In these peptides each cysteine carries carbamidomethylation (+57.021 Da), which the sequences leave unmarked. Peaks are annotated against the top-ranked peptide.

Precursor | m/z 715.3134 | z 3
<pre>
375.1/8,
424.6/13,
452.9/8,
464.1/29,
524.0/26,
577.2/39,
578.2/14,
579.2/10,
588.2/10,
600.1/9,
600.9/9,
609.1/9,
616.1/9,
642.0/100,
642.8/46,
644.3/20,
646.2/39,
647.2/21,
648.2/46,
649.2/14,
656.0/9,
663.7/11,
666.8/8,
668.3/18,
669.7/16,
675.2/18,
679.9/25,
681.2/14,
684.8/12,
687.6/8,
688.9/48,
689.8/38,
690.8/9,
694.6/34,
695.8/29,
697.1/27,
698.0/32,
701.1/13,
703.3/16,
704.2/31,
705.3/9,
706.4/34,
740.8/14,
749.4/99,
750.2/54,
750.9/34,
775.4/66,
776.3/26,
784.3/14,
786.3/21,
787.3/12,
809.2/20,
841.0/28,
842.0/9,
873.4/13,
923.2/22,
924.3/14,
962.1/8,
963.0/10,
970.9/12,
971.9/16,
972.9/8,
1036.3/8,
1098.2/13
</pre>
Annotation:
| m/z | ion |
|---|---|
| 464.1 | y(3) |
| 577.2 | y(4) |
| 648.2 | y(5) |
| 749.4 | y(6) |
| 375.1 | y(6)++ |
| 524.0 | y(9)++ |
| 588.2 | y(10)++ |
| 668.3 | y(11)++ |
| 646.2 | b(6) |
| 809.2 | b(7) |
| 698.0 | b(12)++ |
| 784.3 | b(14)++ |
| 841.0 | b(15)++ |
| 775.4 | b(14)-H2O++ |
| 578.2 | y(4) iso1 |
| 647.2 | b(6) iso1 |
| 649.2 | y(5) iso1 |
| 750.2 | y(6) iso1 |
Candidate peptides:
#1 AMPSCVYCEPTVTALCER	99%
Molecular formula: C88H142N24O30S4 | Monoisotopic mass: 2142.9207 Da | Mass error: -1.1 ppm | Intensity explained: 40% | Bonds covered: 8 of 17 | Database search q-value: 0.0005 | Measured neutral mass: 2142.918 Da | Order not shown by the fragments: A1-V6, P10-V12, C16-R18

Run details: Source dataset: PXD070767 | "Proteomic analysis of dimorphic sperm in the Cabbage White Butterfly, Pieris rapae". The sample analysed here came from Pieris rapae rapae. Experimental condition: health: wild-caught adult male. Cleaved with trypsin. Instrument = Orbitrap Fusion Lumos; fragmentation = CID. The fragment scans are low resolution (about ±0.5 m/z).